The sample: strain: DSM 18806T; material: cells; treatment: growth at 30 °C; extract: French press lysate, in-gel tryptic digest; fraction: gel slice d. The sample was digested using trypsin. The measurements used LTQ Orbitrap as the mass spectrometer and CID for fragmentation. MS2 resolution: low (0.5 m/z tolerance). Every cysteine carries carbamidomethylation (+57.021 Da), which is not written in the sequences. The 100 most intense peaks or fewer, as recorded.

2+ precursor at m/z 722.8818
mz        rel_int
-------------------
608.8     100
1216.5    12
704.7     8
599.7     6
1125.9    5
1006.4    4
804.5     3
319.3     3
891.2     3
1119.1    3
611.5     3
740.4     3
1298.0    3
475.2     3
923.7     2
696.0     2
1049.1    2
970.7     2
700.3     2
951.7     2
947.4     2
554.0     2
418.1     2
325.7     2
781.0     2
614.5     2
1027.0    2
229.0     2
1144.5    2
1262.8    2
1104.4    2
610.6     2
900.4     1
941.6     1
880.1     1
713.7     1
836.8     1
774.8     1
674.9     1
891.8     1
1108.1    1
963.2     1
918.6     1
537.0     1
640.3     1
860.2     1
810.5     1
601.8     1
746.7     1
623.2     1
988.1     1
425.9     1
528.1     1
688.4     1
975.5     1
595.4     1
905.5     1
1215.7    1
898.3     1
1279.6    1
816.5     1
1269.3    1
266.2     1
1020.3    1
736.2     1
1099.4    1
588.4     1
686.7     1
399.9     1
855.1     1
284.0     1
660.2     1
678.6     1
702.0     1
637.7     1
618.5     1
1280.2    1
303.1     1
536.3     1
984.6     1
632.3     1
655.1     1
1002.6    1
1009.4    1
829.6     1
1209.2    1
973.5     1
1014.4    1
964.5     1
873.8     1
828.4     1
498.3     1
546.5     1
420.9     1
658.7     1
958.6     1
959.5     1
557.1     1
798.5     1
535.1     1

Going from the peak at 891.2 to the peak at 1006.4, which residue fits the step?
Delta = 115.2; match: aspartate (D) (residue mass 115.0).

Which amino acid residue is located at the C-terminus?
Lysine, K.

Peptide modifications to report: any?
No modification to report.

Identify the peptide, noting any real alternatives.
- EVPIDSSEIGVTAK (confidence 0.99)

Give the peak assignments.
y5 at 475.2; y12-H2O++ at 599.7; y12++ at 608.8; y8 at 804.5; y9 at 891.2; y10 at 1006.4; y12 at 1216.5

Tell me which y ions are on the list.
y5, y8, y9, y10 and y12.